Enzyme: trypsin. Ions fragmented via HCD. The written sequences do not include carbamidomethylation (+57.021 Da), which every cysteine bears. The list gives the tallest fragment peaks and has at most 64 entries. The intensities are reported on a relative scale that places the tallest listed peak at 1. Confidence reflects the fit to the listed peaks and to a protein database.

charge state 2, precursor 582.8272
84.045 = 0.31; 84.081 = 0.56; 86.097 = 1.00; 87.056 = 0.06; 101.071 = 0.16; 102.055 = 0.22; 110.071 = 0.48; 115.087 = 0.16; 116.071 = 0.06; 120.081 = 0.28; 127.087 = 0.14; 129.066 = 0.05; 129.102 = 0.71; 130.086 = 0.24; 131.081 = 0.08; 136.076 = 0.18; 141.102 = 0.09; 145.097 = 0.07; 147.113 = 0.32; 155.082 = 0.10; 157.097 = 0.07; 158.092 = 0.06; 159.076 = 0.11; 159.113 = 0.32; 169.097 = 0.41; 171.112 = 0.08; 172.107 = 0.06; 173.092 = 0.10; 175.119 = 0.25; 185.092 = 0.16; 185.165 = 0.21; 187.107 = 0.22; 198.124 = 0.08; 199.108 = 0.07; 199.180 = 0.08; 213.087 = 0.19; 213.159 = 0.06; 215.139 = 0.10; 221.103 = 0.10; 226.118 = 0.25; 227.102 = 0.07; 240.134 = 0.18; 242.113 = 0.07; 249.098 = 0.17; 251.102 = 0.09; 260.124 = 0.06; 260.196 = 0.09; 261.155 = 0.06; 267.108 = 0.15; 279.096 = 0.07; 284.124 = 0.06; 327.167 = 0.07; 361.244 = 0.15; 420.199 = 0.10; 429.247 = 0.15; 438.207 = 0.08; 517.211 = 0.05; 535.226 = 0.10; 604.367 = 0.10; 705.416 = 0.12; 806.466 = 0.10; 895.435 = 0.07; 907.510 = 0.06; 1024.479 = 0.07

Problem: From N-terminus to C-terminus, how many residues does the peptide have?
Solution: Number of residues: 12.

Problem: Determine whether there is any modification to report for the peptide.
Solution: No, nothing to report.

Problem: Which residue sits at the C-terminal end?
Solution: Lysine [K].

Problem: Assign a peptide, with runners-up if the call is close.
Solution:
1) VSATTTGSVTLK - near certain

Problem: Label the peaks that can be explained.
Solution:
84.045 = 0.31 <unknown>; 84.081 = 0.56 <immonium K-NH3>; 86.097 = 1.00 <immonium L/I>; 87.056 = 0.06 <unknown>; 101.071 = 0.16 <unknown>; 102.055 = 0.22 <unknown>; 110.071 = 0.48 <unknown>; 115.087 = 0.16 <unknown>; 116.071 = 0.06 <unknown>; 120.081 = 0.28 <unknown>; 127.087 = 0.14 <unknown>; 129.066 = 0.05 <unknown>; 129.102 = 0.71 <y1-H2O>; 130.086 = 0.24 <y1-NH3>; 131.081 = 0.08 <unknown>; 136.076 = 0.18 <unknown>; 141.102 = 0.09 <unknown>; 145.097 = 0.07 <unknown>; 147.113 = 0.32 <y1>; 155.082 = 0.10 <unknown>; 157.097 = 0.07 <unknown>; 158.092 = 0.06 <unknown>; 159.076 = 0.11 <unknown>; 159.113 = 0.32 <a2>; 169.097 = 0.41 <b2-H2O>; 171.112 = 0.08 <unknown>; 172.107 = 0.06 <unknown>; 173.092 = 0.10 <unknown>; 175.119 = 0.25 <unknown>; 185.092 = 0.16 <unknown>; 185.165 = 0.21 <unknown>; 187.107 = 0.22 <b2>; 198.124 = 0.08 <unknown>; 199.108 = 0.07 <unknown>; 199.180 = 0.08 <unknown>; 213.087 = 0.19 <unknown>; 213.159 = 0.06 <unknown>; 215.139 = 0.10 <unknown>; 221.103 = 0.10 <unknown>; 226.118 = 0.25 <unknown>; 227.102 = 0.07 <unknown>; 240.134 = 0.18 <b3-H2O>; 242.113 = 0.07 <int SAT-H2O>; 249.098 = 0.17 <unknown>; 251.102 = 0.09 <unknown>; 260.124 = 0.06 <int SAT>; 260.196 = 0.09 <y2>; 261.155 = 0.06 <unknown>; 267.108 = 0.15 <unknown>; 279.096 = 0.07 <unknown>; 284.124 = 0.06 <unknown>; 327.167 = 0.07 <unknown>; 361.244 = 0.15 <y3>; 420.199 = 0.10 <unknown>; 429.247 = 0.15 <unknown>; 438.207 = 0.08 <unknown>; 517.211 = 0.05 <unknown>; 535.226 = 0.10 <unknown>; 604.367 = 0.10 <y6>; 705.416 = 0.12 <y7>; 806.466 = 0.10 <y8>; 895.435 = 0.07 <unknown>; 907.510 = 0.06 <y9>; 1024.479 = 0.07 <unknown>